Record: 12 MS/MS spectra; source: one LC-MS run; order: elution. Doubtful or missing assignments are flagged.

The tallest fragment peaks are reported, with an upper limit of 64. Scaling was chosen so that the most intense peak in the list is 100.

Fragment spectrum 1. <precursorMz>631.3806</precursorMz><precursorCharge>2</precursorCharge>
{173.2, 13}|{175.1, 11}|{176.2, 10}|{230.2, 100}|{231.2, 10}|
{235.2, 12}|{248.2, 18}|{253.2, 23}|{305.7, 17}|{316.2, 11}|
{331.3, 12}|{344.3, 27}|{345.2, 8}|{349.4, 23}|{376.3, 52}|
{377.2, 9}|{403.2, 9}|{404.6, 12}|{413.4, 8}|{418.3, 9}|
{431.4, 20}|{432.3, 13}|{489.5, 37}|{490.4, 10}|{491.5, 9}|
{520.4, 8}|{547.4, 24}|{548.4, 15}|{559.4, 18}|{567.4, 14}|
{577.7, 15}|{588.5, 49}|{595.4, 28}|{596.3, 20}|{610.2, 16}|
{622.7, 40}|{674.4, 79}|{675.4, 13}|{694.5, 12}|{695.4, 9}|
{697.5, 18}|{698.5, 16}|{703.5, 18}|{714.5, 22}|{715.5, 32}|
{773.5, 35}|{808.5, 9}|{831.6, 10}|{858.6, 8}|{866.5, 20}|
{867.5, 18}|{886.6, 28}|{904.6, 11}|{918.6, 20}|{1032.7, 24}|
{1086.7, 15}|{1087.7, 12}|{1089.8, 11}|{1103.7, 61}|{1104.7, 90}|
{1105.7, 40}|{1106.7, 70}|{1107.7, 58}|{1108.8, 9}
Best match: [TMT6plex]-NSQDVLK[TMT6plex] 99%
Molecular formula: C49[13C]8H98N12[15N]2O17; Calculated monoisotopic mass: 1260.7443 Da; Explained intensity: 33%; Bond coverage: 6 of 6
Interpreted peaks: [(376.3, "y1"), (489.5, "y2"), (588.5, "y3"), (703.5, "y4"), (831.6, "y5"), (918.6, "y6"), (344.3, "b1"), (431.4, "b2"), (559.4, "b3"), (674.4, "b4"), (773.5, "b5"), (886.6, "b6"), (413.4, "b2-H2O"), (316.2, "a1"), (403.2, "a2"), (858.6, "a6"), (622.7, "p-H2O 2+"), (377.2, "y1 M+1"), (490.4, "y2 M+1"), (675.4, "b4 M+1")]

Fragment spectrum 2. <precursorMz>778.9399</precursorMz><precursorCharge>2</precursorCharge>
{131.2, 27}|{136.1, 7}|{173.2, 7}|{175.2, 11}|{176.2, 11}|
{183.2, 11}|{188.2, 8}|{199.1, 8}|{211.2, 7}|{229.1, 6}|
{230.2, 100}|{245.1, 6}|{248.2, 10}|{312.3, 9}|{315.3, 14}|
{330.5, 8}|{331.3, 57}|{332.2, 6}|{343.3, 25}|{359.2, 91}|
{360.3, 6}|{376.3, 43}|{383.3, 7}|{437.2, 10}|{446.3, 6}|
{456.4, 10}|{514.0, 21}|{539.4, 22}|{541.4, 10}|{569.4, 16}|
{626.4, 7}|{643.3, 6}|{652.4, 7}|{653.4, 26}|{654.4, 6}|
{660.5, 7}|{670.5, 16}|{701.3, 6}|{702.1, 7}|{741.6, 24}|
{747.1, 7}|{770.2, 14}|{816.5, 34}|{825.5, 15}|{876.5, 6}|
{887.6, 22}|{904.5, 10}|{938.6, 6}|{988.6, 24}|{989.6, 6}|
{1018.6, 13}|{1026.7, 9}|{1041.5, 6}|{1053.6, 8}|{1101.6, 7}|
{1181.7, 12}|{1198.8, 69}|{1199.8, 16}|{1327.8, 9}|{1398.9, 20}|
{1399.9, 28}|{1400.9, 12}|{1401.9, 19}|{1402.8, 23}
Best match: [TMT6plex]-EPLTAYNYK[TMT6plex] 99%
Molecular formula: C67[13C]8H115N13[15N]2O20; Calculated monoisotopic mass: 1555.8652 Da; Explained intensity: 53%; Bond coverage: 8 of 8
Interpreted peaks: [(376.3, "y1"), (539.4, "y2"), (653.4, "y3"), (816.5, "y4"), (887.6, "y5"), (988.6, "y6"), (1101.6, "y7"), (1198.8, "y8"), (359.2, "b1"), (456.4, "b2"), (569.4, "b3"), (670.5, "b4"), (741.6, "b5"), (904.5, "b6"), (1018.6, "b7"), (652.4, "b4-H2O"), (331.3, "a1"), (541.4, "a3"), (876.5, "a6"), (1181.7, "b8 or y8-NH3"), (770.2, "p-H2O 2+"), (136.1, "immonium Y"), (360.3, "b1 M+1"), (654.4, "y3 M+1"), (989.6, "y6 M+1"), (1199.8, "y8 M+1")]

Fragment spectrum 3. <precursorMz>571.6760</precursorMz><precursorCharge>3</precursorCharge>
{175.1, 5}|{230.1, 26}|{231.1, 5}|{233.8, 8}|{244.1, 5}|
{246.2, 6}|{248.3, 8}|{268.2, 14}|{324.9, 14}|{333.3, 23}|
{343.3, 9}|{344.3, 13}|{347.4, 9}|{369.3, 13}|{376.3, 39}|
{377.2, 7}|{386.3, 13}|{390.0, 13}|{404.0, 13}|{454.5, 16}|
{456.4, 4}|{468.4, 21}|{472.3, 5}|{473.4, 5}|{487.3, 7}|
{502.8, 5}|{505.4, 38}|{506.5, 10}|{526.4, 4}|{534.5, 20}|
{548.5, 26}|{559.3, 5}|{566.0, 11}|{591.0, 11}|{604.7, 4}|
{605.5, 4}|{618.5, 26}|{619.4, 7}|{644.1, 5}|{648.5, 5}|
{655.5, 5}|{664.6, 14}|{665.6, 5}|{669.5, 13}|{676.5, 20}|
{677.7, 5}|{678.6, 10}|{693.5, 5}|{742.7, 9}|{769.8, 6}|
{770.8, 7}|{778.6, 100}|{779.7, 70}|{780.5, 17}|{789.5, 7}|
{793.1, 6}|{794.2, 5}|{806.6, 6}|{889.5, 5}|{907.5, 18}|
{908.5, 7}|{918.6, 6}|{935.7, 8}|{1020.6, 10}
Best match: [TMT6plex]-RPPILEC[Carbamidomethyl]LEK[TMT6plex] 99%
Molecular formula: C71[13C]8H135N17[15N]2O20S; Calculated monoisotopic mass: 1712.0061 Da; Explained intensity: 57%; Bond coverage: 7 of 9
Interpreted peaks: [(376.3, "y1"), (505.4, "y2"), (618.5, "y3"), (778.6, "y4"), (390.0, "y4 2+"), (907.5, "y5"), (454.5, "y5 2+"), (1020.6, "y6"), (664.6, "y9 2+"), (386.3, "b1"), (693.5, "b4"), (347.4, "b4 2+"), (806.6, "b5"), (404.0, "b5 2+"), (935.7, "b6"), (468.4, "b6 2+"), (548.5, "b7 2+"), (669.5, "b9 2+"), (487.3, "y2-H2O"), (889.5, "y5-H2O"), (655.5, "y9-H2O 2+"), (676.5, "b4-NH3"), (918.6, "b6-NH3"), (566.0, "p-H2O 3+"), (377.2, "y1 M+1"), (506.5, "y2 M+1"), (619.4, "y3 M+1"), (677.7, "b4-NH3 M+1"), (908.5, "y5 M+1")]

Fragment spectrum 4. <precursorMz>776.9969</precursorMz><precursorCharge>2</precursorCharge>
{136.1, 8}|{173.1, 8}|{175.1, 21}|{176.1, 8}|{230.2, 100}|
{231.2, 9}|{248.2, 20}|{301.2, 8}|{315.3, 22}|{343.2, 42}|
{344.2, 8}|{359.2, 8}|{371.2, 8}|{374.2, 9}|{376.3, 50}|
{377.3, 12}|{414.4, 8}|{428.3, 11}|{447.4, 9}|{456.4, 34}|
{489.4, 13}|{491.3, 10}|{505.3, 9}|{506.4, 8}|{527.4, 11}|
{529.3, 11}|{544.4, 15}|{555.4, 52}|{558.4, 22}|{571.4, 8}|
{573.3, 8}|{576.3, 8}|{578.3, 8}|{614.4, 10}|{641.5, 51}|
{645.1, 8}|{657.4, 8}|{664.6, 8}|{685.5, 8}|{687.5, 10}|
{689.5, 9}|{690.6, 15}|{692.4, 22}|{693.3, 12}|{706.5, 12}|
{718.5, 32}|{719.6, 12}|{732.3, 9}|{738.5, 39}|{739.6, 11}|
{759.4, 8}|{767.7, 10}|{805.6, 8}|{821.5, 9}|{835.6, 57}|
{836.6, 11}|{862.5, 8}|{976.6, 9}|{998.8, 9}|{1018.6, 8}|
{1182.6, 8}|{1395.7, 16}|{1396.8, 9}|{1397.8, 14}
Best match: [TMT6plex]-LIVYPPPPAK[TMT6plex] 99%
Molecular formula: C71[13C]8H127N13[15N]2O16; Calculated monoisotopic mass: 1551.9794 Da; Explained intensity: 48%; Bond coverage: 9 of 9
Interpreted peaks: [(376.3, "y1"), (447.4, "y2"), (544.4, "y3"), (641.5, "y4"), (738.5, "y5"), (835.6, "y6"), (343.2, "b1"), (456.4, "b2"), (555.4, "b3"), (718.5, "b4"), (359.2, "y1-NH3"), (315.3, "a1"), (428.3, "a2"), (690.6, "a4"), (527.4, "y3-NH3 or a3"), (136.1, "immonium Y"), (377.3, "y1 M+1"), (719.6, "b4 M+1"), (739.6, "y5 M+1"), (836.6, "y6 M+1")]

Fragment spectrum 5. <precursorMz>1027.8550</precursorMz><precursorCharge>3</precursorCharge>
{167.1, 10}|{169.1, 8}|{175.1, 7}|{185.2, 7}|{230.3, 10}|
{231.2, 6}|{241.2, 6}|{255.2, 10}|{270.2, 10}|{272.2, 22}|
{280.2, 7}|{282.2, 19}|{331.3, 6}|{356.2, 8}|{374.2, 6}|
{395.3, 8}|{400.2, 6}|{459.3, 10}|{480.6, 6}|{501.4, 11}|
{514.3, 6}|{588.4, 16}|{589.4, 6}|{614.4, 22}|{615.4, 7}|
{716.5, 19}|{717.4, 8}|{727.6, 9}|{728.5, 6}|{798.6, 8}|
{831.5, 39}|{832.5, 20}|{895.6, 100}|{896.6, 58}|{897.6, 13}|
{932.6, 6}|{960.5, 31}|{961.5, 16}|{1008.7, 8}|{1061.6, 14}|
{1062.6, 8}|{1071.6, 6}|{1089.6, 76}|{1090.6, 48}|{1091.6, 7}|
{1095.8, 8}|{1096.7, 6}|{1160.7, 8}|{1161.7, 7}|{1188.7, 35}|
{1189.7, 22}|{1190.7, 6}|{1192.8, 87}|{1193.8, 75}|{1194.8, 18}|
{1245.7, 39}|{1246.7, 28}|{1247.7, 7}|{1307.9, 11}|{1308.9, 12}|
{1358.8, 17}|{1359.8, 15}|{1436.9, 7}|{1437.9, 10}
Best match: [TMT6plex]-TQEQDEEVGLGTEEDPSLPALLTQPR 99%
Molecular formula: C128[13C]4H214N33[15N]O50; Calculated monoisotopic mass: 3080.5353 Da; Explained intensity: 83%; Bond coverage: 23 of 25
Interpreted peaks: [(175.1, "y1"), (272.2, "y2"), (400.2, "y3"), (501.4, "y4"), (614.4, "y5"), (727.6, "y6"), (798.6, "y7"), (895.6, "y8"), (1008.7, "y9"), (1095.8, "y10"), (1192.8, "y11"), (1307.9, "y12"), (1436.9, "y13"), (331.3, "b1"), (459.3, "b2"), (230.3, "b2 2+"), (588.4, "b3"), (716.5, "b4"), (831.5, "b5"), (960.5, "b6"), (1089.6, "b7"), (1188.7, "b8"), (1245.7, "b9"), (1358.8, "b10"), (255.2, "y2-NH3"), (1071.6, "b7-H2O"), (932.6, "a6"), (1160.7, "a8"), (1061.6, "y20 2+ or a7"), (589.4, "b3 M+1"), (615.4, "y5 M+1"), (717.4, "b4 M+1"), (832.5, "b5 M+1"), (896.6, "y8 M+1"), (961.5, "b6 M+1"), (1090.6, "b7 M+1"), (1096.7, "y10 M+1"), (1189.7, "b8 M+1"), (1193.8, "y11 M+1"), (1246.7, "b9 M+1"), (1359.8, "b10 M+1")]

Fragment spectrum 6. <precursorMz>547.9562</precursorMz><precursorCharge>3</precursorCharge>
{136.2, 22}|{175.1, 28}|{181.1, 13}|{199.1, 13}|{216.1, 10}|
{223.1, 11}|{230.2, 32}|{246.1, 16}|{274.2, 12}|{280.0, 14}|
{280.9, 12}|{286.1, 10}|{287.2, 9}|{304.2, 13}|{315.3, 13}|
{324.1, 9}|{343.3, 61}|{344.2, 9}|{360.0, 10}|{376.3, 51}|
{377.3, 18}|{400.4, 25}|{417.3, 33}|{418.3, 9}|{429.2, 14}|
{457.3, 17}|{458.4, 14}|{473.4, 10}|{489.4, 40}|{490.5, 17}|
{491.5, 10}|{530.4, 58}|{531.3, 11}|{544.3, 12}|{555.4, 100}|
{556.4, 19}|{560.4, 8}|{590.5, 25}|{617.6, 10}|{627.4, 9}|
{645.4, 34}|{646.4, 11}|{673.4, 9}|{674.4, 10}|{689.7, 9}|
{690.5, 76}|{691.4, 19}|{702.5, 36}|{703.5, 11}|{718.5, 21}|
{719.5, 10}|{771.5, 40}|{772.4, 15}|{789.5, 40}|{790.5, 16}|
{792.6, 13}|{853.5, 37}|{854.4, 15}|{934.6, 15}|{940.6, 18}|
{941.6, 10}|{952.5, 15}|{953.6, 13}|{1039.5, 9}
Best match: [TMT6plex]-LPDFSYC[Carbamidomethyl]ILER 99%
Molecular formula: C72[13C]4H117N16[15N]O21S; Calculated monoisotopic mass: 1640.8435 Da; Explained intensity: 56%; Bond coverage: 9 of 10
Interpreted peaks: [(175.1, "y1"), (304.2, "y2"), (417.3, "y3"), (530.4, "y4"), (690.5, "y5"), (853.5, "y6"), (940.6, "y7"), (544.3, "y8 2+"), (343.3, "b1"), (555.4, "b3"), (702.5, "b4"), (789.5, "b5"), (952.5, "b6"), (771.5, "b5-H2O"), (934.6, "b6-H2O"), (315.3, "a1"), (136.2, "immonium Y"), (418.3, "y3 M+1"), (531.3, "y4 M+1"), (556.4, "b3 M+1"), (691.4, "y5 M+1"), (703.5, "b4 M+1"), (772.4, "b5-H2O M+1"), (790.5, "b5 M+1"), (854.4, "y6 M+1"), (941.6, "y7 M+1")]

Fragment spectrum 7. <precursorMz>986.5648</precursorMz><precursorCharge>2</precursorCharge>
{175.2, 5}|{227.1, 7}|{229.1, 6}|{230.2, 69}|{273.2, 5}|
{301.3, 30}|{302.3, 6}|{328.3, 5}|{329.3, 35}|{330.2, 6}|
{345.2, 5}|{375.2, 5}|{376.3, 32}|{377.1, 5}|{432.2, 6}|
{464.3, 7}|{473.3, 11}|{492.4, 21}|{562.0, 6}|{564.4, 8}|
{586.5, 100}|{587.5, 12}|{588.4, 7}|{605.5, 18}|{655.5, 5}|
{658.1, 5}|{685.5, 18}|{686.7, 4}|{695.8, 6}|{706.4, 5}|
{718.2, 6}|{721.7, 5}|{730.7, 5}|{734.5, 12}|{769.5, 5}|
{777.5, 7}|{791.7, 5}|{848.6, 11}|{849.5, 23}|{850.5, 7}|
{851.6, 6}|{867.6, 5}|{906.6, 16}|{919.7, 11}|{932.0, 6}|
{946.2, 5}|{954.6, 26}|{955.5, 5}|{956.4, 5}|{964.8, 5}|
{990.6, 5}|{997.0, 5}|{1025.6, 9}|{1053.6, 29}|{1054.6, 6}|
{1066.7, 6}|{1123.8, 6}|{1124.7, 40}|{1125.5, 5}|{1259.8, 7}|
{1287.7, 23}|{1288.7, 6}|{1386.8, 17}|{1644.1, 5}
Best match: [TMT6plex]-VYLEDGFAYVPLK[TMT6plex] 99%
Molecular formula: C90[13C]8H148N16[15N]2O24; Calculated monoisotopic mass: 1971.1123 Da; Explained intensity: 63%; Bond coverage: 11 of 12
Interpreted peaks: [(376.3, "y1"), (586.5, "y3"), (685.5, "y4"), (848.6, "y5"), (919.7, "y6"), (1066.7, "y7"), (1123.8, "y8"), (1644.1, "y12"), (329.3, "b1"), (492.4, "b2"), (605.5, "b3"), (734.5, "b4"), (849.5, "b5"), (906.6, "b6"), (1053.6, "b7"), (1124.7, "b8"), (1287.7, "b9"), (1386.8, "b10"), (301.3, "a1"), (464.3, "a2"), (1025.6, "a7"), (1259.8, "a9"), (377.1, "y1 M+1"), (686.7, "y4 M+1"), (850.5, "b5 M+1"), (1054.6, "b7 M+1"), (1125.5, "b8 M+1"), (1288.7, "b9 M+1")]

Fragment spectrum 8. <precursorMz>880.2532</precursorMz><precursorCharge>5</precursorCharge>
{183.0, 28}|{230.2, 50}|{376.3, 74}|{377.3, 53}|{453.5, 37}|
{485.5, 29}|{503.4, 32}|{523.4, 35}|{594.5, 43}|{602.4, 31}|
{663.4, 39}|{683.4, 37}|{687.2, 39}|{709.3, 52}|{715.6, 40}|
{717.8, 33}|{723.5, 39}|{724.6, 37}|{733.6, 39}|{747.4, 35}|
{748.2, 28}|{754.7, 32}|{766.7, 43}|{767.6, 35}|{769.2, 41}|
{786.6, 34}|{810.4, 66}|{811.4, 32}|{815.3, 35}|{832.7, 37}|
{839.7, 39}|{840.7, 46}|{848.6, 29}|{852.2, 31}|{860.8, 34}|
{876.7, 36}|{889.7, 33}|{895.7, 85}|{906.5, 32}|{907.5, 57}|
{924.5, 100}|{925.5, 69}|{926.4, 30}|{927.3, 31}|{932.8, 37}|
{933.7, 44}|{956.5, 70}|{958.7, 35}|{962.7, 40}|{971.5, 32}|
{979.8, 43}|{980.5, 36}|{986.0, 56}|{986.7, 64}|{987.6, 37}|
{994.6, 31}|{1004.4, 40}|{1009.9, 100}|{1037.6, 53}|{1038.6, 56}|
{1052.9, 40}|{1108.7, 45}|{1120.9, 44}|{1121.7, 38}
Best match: [TMT6plex]-AALPSHVVTM[Oxidation]LDNFPTNLHPMSQLSAAVTALNSESNFAR 70%; else [TMT6plex]-AALPSHVVTMLDNFPTNLHPM[Oxidation]SQLSAAVTALNSESNFAR 20%
Too few site-determining ions to place the modification firmly.
Interpreted peaks (best match): [(594.5, "y5"), (723.5, "y6"), (810.4, "y7"), (924.5, "y8"), (1037.6, "y9"), (1108.7, "y10"), (485.5, "b3"), (453.5, "b7 2+"), (876.7, "p-H2O 5+"), (811.4, "y7 M+1"), (925.5, "y8 M+1")]

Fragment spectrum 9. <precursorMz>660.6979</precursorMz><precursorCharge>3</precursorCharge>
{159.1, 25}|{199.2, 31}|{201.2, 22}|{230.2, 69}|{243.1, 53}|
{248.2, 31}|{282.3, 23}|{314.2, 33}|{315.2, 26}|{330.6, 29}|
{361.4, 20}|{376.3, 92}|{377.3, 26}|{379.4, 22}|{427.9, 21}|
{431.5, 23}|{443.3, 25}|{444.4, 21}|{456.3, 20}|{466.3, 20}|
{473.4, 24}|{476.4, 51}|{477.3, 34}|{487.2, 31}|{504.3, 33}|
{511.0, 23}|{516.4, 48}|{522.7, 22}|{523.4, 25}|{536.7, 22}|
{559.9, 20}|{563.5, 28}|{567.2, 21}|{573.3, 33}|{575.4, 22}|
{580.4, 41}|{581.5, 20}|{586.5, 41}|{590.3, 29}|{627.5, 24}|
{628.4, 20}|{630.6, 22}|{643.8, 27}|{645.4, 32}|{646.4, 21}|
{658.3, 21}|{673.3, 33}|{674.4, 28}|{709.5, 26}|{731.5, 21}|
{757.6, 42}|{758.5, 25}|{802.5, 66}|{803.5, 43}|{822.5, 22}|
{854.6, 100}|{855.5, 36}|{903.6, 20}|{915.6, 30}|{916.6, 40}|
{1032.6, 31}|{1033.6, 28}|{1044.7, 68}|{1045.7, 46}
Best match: [Acetyl]-AEAEGSSLLLLPPPPPPPR 98%
Molecular formula: C91H146N22O27; Calculated monoisotopic mass: 1979.0728 Da; Explained intensity: 23%; Bond coverage: 8 of 18
Interpreted peaks: [(466.3, "y4"), (563.5, "y5"), (282.3, "y5 2+"), (757.6, "y7"), (379.4, "y7 2+"), (854.6, "y8"), (427.9, "y8 2+"), (243.1, "b2"), (314.2, "b3"), (443.3, "b4"), (709.5, "b14 2+"), (903.6, "b18 2+"), (758.5, "y7 M+1"), (855.5, "y8 M+1")]

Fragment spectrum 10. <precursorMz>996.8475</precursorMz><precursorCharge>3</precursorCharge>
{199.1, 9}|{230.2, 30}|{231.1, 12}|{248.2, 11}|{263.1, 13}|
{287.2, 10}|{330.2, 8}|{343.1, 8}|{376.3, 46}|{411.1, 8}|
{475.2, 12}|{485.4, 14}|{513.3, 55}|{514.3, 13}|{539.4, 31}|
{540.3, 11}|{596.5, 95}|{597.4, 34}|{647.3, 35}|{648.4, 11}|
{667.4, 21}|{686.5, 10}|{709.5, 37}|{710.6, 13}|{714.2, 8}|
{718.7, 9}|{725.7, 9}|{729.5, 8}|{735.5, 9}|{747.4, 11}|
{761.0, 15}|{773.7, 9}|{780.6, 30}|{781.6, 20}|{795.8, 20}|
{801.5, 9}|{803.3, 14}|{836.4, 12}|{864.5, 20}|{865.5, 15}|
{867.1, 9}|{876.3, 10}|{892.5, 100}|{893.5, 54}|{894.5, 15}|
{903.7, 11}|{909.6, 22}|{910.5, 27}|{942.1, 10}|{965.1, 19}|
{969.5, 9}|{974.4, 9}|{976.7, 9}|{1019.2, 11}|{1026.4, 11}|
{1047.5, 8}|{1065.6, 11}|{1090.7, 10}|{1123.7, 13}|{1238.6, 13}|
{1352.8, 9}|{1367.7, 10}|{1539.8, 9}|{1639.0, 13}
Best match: [TMT6plex]-GPEPGPQPTM[Oxidation]EGDVLDTLEALGYK[TMT6plex] 99%
Molecular formula: C126[13C]8H212N28[15N]2O44S; Calculated monoisotopic mass: 2987.5203 Da; Explained intensity: 59%; Bond coverage: 12 of 23
Interpreted peaks: [(376.3, "y1"), (539.4, "y2"), (596.5, "y3"), (709.5, "y4"), (780.6, "y5"), (909.6, "y6"), (1123.7, "y8"), (287.2, "b1"), (513.3, "b3"), (667.4, "b5"), (892.5, "b7"), (1090.7, "b9"), (761.0, "b13-H2O 2+"), (867.1, "b15-H2O 2+"), (485.4, "a3"), (864.5, "a7"), (876.3, "b15 2+ or y14 2+"), (1238.6, "y21 2+ or y9"), (514.3, "b3 M+1"), (540.3, "y2 M+1"), (597.4, "y3 M+1"), (710.6, "y4 M+1"), (781.6, "y5 M+1"), (893.5, "b7 M+1")]

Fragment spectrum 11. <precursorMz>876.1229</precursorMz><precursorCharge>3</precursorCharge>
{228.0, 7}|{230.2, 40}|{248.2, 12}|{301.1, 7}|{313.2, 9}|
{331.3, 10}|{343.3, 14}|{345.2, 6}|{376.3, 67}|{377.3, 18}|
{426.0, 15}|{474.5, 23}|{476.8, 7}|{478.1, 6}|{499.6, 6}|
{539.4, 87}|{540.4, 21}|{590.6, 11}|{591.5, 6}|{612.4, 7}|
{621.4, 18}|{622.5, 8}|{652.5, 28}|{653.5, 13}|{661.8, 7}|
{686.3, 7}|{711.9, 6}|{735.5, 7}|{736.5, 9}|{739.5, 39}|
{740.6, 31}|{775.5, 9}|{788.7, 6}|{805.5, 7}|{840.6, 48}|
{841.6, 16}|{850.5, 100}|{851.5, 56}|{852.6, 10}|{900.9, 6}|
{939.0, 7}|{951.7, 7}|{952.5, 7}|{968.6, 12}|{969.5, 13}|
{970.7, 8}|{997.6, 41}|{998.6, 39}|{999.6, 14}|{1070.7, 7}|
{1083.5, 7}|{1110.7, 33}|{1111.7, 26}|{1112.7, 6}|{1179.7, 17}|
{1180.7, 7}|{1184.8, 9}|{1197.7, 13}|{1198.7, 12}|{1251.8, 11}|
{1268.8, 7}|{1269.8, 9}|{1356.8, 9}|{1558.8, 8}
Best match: [TMT6plex]-LMFNDFLSASSDTQTSLYK[TMT6plex] 99%
Molecular formula: C112[13C]8H186N24[15N]2O37S; Calculated monoisotopic mass: 2625.3402 Da; Explained intensity: 67%; Bond coverage: 16 of 18
Interpreted peaks: [(376.3, "y1"), (539.4, "y2"), (652.5, "y3"), (739.5, "y4"), (840.6, "y5"), (968.6, "y6"), (1184.8, "y8"), (343.3, "b1"), (474.5, "b2"), (621.4, "b3"), (735.5, "b4"), (850.5, "b5"), (426.0, "b5 2+"), (997.6, "b6"), (1110.7, "b7"), (1197.7, "b8"), (1268.8, "b9"), (951.7, "y6-NH3"), (1179.7, "b8-H2O"), (969.5, "a6"), (377.3, "y1 M+1"), (540.4, "y2 M+1"), (622.5, "b3 M+1"), (653.5, "y3 M+1"), (841.6, "y5 M+1"), (851.5, "b5 M+1"), (1111.7, "b7 M+1"), (1198.7, "b8 M+1")]

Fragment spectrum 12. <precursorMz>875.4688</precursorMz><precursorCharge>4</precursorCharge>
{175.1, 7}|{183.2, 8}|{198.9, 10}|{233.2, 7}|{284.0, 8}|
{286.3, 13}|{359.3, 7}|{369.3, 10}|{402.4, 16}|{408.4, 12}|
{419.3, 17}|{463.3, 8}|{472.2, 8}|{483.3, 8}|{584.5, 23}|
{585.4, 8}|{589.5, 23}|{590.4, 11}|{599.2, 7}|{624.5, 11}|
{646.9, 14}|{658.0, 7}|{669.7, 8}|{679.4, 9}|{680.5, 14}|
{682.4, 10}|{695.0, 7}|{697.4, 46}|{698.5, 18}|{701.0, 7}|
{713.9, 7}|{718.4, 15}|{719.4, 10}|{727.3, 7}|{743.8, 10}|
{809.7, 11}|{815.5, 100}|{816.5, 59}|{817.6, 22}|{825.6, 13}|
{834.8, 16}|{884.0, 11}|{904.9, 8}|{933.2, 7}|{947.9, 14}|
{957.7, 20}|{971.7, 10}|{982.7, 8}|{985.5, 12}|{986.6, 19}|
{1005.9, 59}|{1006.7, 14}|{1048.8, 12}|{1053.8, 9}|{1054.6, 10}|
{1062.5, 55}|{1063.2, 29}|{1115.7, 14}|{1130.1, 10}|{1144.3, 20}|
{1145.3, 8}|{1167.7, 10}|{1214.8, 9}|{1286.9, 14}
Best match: [TMT6plex]-GPVTIPYPLFQSHVEDLYVEGLPEGIPFR 99%
Molecular formula: C163[13C]4H249N36[15N]O45; Calculated monoisotopic mass: 3497.8438 Da; Explained intensity: 54%; Bond coverage: 15 of 28
Interpreted peaks: [(175.1, "y1"), (419.3, "y3"), (589.5, "y5"), (718.4, "y6"), (815.5, "y7"), (408.4, "y7 2+"), (483.3, "b3"), (584.5, "b4"), (697.4, "b5"), (957.7, "b7"), (1054.6, "b8"), (1167.7, "b9"), (884.0, "b14 2+"), (947.9, "b15 2+"), (1005.9, "b16 2+"), (1062.5, "b17 2+"), (679.4, "b5-H2O"), (985.5, "y9 or y17 2+"), (585.4, "b4 M+1"), (590.4, "y5 M+1"), (698.5, "b5 M+1"), (816.5, "y7 M+1")]

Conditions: Sample origin: Homo sapiens. Peptides were produced with trypsin as the protease. Setup: Orbitrap Fusion, HCD. Fragments were measured at unit resolution, so match them within 0.5 m/z.